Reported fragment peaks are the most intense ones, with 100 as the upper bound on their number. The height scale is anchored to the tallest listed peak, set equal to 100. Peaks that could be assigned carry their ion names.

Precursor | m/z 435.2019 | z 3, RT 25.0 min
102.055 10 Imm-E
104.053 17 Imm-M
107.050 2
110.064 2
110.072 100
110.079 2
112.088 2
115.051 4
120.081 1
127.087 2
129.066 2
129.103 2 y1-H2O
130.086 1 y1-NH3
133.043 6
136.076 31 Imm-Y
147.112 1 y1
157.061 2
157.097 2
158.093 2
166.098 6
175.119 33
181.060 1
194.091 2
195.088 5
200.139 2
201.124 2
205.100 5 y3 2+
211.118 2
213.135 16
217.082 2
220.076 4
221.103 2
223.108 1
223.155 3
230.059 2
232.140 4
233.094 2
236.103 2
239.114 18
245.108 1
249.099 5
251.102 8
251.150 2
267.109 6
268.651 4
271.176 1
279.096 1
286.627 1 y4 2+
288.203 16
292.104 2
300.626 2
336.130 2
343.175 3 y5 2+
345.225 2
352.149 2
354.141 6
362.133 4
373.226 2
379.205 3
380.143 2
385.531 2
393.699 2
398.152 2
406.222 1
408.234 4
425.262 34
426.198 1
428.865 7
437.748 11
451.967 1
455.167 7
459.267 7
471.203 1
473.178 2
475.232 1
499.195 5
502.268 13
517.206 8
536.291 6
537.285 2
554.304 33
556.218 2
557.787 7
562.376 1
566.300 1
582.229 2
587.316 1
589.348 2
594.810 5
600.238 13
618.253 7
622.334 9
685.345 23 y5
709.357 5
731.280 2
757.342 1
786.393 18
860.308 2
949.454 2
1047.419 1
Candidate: TEDTTAIYMMK (0.55); else something else (0.45)

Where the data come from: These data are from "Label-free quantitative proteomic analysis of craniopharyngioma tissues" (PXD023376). Organism: Homo sapiens. Sample conditions: material: tumor tissue; clinical group: adamantinomatous craniopharyngioma. Proteolytic enzyme: trypsin. Fragmentation: HCD; instrument: Q Exactive Plus.